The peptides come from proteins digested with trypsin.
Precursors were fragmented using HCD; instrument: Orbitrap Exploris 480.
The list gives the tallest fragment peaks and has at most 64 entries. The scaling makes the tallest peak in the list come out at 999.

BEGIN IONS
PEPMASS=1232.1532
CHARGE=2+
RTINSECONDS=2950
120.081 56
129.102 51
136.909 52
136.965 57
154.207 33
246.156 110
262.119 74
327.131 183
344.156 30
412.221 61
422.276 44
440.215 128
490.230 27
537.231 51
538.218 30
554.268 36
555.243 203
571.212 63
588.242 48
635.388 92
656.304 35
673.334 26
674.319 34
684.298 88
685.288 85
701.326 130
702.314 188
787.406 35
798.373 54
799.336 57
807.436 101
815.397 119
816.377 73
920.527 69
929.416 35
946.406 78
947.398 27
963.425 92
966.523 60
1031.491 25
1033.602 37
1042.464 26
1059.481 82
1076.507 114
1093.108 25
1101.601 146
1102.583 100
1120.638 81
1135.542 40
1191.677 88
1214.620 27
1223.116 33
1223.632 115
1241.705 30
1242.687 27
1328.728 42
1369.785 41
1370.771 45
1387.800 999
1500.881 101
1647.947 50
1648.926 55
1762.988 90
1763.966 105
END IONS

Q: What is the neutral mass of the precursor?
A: Computed: 2462.292 Da. Method: (m/z − 1.00728) × 2.

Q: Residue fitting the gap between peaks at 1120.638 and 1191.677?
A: gap=71.039; residue=alanine (A); residue mass=71.037

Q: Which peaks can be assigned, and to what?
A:
immonium F: 120.08
y1-H2O: 129.10
b2: 262.12
int(NPD): 327.13
y3: 422.28
int(PDNI): 440.22
int(NIDF): 490.23
int(PDNID): 555.24
b5-NH3: 571.21
b5: 588.24
y5: 635.39
a6: 673.33
b6-NH3: 684.30
b6: 701.33
int(PDNIDF): 702.31
b7-NH3: 799.34
y7: 807.44
y8: 920.53
b8-NH3: 946.41
b8: 963.43
y9: 1033.60
b9-NH3: 1059.48
b9: 1076.51
y20++: 1101.60
y10: 1120.64
y11: 1191.68
precursor-NH3++: 1223.63
y13-H2O: 1369.79
y13-NH3: 1370.77
y13: 1387.80
y14: 1500.88
y15: 1647.95
y16: 1762.99

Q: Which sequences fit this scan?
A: FNPDNIDFIPVASLLGDNVFKK - 99%

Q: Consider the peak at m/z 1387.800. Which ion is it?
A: The m/z 1387.800 peak is y13, meaning the last 13 residues (PVASLLGDNVFKK), charge 1+.

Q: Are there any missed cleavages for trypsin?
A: Cleavage was missed after K21, for a total of 1.

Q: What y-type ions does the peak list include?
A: y3, y5, y7, y8, y9, y10, y11, y13, y14, y15, y16 and y20.